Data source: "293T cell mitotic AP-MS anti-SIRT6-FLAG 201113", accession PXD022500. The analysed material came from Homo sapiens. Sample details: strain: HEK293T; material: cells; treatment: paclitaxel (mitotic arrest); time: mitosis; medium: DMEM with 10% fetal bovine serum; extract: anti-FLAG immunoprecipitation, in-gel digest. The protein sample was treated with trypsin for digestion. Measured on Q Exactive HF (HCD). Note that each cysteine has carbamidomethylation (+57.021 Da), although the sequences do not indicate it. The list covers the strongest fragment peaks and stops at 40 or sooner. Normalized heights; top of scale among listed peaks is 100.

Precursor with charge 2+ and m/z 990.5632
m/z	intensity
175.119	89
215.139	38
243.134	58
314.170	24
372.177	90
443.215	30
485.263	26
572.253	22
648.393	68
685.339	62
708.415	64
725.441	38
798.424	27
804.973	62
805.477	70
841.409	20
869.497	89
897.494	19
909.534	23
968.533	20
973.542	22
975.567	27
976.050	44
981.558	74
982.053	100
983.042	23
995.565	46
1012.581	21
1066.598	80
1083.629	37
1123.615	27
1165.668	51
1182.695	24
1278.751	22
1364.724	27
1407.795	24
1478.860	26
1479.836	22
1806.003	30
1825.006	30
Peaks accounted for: 175.119 y1 +R; 725.441 y6; 1012.581 y9 +SSL; 1083.629 y10 +A; 1182.695 y11 +V; 648.393 y12 2+ +L; 804.973 y15 2+ +IAE; 869.497 y16 2+ +E; 243.134 b2 +LE; 372.177 b3 +E; 485.263 b4 +I; 685.339 b6 +AE; 798.424 b7 +L; 897.494 b8 +V; 968.533 b9 +A; 1806.003 b17; 708.415 y6-NH3; 995.565 y9-NH3; 1066.598 y10-NH3; 1165.668 y11-NH3; 1278.751 y12-NH3; 1407.795 y13-NH3; 215.139 a2; 981.558 p-H2O 2+; 982.053 p-NH3 2+; 314.170 int. EIA; 443.215 int. EEIA; 805.477 y15 2+ 13C
Best candidate: LEEIAELVASSLPSPLRR, very high, 99%
Elemental formula: C87H150N24O28 | Matched intensity: 82% | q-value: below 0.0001 | Species: Homo sapiens | Neutral mass: 1979.112 Da